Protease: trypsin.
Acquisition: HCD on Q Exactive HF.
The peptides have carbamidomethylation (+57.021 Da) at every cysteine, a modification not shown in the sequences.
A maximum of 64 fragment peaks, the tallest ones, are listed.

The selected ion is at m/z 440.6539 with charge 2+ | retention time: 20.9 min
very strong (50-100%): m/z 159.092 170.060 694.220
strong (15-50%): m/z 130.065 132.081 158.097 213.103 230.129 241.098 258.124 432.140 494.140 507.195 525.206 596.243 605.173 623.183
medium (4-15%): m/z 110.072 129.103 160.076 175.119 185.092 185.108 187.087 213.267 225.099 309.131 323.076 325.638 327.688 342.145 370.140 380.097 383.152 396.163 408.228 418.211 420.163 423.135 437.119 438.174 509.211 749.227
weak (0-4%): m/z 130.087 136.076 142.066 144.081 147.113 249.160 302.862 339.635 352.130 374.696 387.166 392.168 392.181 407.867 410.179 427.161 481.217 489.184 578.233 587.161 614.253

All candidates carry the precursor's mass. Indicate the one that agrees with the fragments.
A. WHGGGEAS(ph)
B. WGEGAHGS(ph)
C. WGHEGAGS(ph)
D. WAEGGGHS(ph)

WAEGGGHS(ph), listed as D.

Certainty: confident
Annotation: 110.072 immonium H, 159.092 immonium W, 225.099 y2-H3PO4, 230.129 a2, 258.124 b2, 309.131 internal GGGH, 323.076 y2, 380.097 y3, 387.166 b3, 396.163 y5-H3PO4, 432.140 parent-NH3 2+, 437.119 y4, 494.140 y5, 525.206 y6-H3PO4, 596.243 y7-H3PO4, 605.173 y6-H2O, 623.183 y6, 694.220 y7